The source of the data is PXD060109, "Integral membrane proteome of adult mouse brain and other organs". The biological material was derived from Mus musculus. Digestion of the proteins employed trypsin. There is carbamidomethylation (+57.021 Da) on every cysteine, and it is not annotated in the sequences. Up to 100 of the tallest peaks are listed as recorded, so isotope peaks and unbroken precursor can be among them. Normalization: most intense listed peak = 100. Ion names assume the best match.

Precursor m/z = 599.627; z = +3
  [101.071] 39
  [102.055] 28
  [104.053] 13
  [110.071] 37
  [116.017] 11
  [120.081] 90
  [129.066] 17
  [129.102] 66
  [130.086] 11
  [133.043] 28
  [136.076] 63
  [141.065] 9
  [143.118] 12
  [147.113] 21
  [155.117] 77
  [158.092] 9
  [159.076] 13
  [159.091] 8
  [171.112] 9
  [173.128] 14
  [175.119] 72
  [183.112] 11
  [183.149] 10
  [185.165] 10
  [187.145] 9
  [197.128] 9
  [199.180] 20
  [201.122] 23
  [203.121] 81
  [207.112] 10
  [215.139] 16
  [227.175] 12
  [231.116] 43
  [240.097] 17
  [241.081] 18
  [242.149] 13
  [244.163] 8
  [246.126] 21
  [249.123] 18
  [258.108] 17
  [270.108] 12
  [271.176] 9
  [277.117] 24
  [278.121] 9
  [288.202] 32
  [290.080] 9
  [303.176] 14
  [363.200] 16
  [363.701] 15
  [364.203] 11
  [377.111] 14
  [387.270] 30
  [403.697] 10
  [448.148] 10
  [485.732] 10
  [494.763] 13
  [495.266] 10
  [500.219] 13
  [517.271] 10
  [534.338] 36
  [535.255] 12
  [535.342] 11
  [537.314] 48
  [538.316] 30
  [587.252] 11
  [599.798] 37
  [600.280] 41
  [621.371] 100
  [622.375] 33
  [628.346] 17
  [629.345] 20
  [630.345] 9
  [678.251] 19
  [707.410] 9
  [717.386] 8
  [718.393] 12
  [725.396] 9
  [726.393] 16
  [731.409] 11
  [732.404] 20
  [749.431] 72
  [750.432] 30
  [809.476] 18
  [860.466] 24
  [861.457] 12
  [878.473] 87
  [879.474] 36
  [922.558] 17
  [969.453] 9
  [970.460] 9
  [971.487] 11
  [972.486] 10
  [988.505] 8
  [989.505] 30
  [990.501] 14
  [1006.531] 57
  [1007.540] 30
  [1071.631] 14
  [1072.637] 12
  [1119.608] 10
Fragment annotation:
  175.119 y1
  288.202 y2
  387.270 y3
  534.338 y4
  621.371 y5
  749.431 y6
  878.473 y7
  1006.531 y8
  1119.608 y9
  231.116 b2
  678.251 b6
  158.092 y1-NH3
  271.176 y2-NH3
  732.404 y6-NH3
  860.466 y7-H2O
  989.505 y8-NH3
  494.763 y8-H2O 2+
  500.219 b5-H2O
  203.121 a2
  141.065 internal AS-H2O
  159.076 internal AS
  240.097 internal QE-H2O
  242.149 internal IQ
  258.108 internal QE
  290.080 internal EC
  377.111 internal SEC
  448.148 internal ASEC
  101.071 Imm-Q
  102.055 Imm-E
  104.053 Imm-M
  120.081 Imm-F
  133.043 Imm-C(cam)
  495.266 y8-H2O 2+ isotope
  535.342 y4 isotope
  622.375 y5 isotope
  750.432 y6 isotope
  879.474 y7 isotope
  990.501 y8-NH3 isotope
  1007.540 y8 isotope
Possible sequences:
* VMASECIQEQSFVIR (prob. 99%)
Mods: only the fixed ones
Monoisotopic mass: 1795.8597 Da
Explained intensity: 53%
Neutral mass: 1795.859 Da
Residues the ladder does not order: V1-M2, A3-C6